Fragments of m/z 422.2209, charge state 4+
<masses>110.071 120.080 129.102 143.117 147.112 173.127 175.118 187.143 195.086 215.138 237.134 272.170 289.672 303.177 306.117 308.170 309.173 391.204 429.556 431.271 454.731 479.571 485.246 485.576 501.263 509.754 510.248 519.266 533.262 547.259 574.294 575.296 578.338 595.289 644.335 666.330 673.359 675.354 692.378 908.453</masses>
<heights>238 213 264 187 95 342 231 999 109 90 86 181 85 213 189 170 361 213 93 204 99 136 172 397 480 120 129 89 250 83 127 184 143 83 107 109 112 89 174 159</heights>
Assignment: TIQGHLQSENFKQR (99%)
Elemental formula: C72H116N24O23
Theoretical neutral mass: 1684.8645 Da
Mass error: -5.9 ppm
Share of listed intensity explained: 49%
Backbone bonds with an ion: 9 of 13
Source protein: U2 snRNP-associated SURP motif-containing protein (U2SURP, O15042)
Location: 636-649
Organism: Homo sapiens
Order not shown by the fragments: T1-I2, Q3-G4, L6-Q7, S8-E9
Assignments:
ion	m/z
imm H	110.071
imm F	120.080
y1	175.118
a2	187.143
GH internal	195.086
b2	215.138
y4^2	289.672
y2	303.177
GHL internal	308.170
y10^3	429.556
y3	431.271
y7^2	454.731
y8-H2O^2	509.754
y8-NH3^2	510.248
b5-H2O	519.266
y9^2	575.296
y4	578.338
y5-NH3	675.354
y5	692.378
y7	908.453

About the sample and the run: The sample was prepared from Homo sapiens. Digested with trypsin. MS/MS fragmentation: HCD.